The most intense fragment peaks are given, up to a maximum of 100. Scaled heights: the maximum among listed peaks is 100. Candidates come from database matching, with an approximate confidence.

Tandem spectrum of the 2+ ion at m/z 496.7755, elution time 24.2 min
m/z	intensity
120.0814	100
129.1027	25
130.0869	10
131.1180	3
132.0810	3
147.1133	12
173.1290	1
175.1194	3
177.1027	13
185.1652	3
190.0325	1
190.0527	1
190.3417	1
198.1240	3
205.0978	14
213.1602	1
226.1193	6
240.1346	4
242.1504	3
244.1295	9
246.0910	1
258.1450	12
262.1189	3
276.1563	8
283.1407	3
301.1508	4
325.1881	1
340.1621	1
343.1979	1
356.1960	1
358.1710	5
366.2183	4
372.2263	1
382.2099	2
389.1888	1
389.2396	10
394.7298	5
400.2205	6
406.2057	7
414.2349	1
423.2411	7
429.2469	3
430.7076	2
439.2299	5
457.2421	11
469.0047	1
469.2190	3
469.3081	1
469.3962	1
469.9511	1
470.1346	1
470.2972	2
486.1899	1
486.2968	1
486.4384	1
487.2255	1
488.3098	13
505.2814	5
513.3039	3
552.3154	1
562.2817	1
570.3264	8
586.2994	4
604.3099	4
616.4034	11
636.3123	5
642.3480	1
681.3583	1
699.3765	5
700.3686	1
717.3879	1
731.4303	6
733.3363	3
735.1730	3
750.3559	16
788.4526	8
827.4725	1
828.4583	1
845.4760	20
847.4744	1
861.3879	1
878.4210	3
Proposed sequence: FGGN(deam)KVIEK [0.99]
Monoisotopic mass: 991.5338 Da
Matched intensity: 69%
Cleavages seen: 8 of 8
Observed mass: 991.536 Da
Peak assignments:
ion	m/z
Imm-F	120.08
y1-H2O	129.10
y8	845.48
b2	205.10
y4	488.31
a2	177.10
y1	147.11
y2-H2O	258.15
y5	616.40
y3	389.24
y1-NH3	130.09
int(N(deam)K)	244.13
y7	788.45
y2	276.16
y8²⁺	423.24
int(GN(deam)KV)	400.22
y6	731.43
y7²⁺	394.73
int(GGN(deam)K)	358.17
int(GN(deam)K)	301.15
y6²⁺	366.22
b6-H2O	586.30
b6	604.31
b3	262.12
int(VI-CO)	185.17
y4-H2O	470.30
b7	717.39
int(N(deam)KV)	343.20
b7-NH3	700.37
int(VI)	213.16
b5-H2O	487.23
y8-H2O²⁺	414.23

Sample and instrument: Species sampled: Homo sapiens. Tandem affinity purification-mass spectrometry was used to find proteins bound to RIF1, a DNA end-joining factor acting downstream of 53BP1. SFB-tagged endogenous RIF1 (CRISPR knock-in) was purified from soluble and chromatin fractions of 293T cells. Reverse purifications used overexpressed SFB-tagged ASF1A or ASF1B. Sample conditions: strain: HEK293T; material: cells; genotype: SFB tag knock-in at endogenous RIF1 N-terminus; treatment: bait: SFB-RIF1; extract: soluble fraction, tandem affinity purification. Proteins were subjected to digestion with trypsin. Fragmentation by HCD; spectra measured on Q Exactive HF.